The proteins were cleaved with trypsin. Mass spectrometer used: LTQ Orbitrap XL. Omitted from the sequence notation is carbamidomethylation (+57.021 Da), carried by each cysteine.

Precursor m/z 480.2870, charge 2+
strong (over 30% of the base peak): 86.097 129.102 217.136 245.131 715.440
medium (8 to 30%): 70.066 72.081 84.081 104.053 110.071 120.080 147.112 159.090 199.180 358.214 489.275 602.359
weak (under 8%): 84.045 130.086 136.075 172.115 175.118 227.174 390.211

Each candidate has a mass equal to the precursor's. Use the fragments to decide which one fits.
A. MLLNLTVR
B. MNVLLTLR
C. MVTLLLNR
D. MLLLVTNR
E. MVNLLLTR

D, that is, MLLLVTNR.

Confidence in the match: firm, 99%
Ions assigned:
  72.081 imm. V
  86.097 imm. L/I
  104.053 imm. M
  175.118 y1
  199.180 internal LL-CO
  217.136 a2
  227.174 internal LL
  245.131 b2
  358.214 b3
  390.211 y3
  489.275 y4
  602.359 y5
  715.440 y6